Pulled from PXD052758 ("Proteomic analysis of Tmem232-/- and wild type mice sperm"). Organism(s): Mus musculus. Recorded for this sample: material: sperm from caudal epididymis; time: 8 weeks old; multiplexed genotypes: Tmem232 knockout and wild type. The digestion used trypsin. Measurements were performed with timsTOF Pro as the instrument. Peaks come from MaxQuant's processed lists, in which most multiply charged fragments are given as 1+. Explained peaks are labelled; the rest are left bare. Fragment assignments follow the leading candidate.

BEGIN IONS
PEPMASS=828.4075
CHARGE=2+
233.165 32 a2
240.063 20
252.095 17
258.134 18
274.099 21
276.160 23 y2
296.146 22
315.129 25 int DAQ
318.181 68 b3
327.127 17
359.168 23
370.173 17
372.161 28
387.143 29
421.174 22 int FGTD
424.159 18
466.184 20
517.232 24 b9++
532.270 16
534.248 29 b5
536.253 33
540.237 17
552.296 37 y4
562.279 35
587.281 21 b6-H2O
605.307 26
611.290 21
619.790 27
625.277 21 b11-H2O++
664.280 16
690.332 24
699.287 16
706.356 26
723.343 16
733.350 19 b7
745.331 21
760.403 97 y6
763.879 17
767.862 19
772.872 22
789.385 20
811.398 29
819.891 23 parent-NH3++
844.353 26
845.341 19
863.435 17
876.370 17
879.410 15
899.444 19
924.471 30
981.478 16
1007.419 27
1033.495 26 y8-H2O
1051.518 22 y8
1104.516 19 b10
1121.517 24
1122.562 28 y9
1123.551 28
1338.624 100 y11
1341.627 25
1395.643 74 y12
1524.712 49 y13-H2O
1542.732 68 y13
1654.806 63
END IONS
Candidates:
1. LFGTDAQYHAYIEK, probability 99%
Calculated monoisotopic mass: 1654.7991 Da
Mass error: +0.8 ppm
Share of listed intensity explained: 46%
Bonds covered: 10 of 13
Protein: Methylsterol monooxygenase 1 (Msmo1, Q9CRA4)
Position in protein: 271-284
Organism: Mus musculus
Precursor neutral mass: 1654.800 Da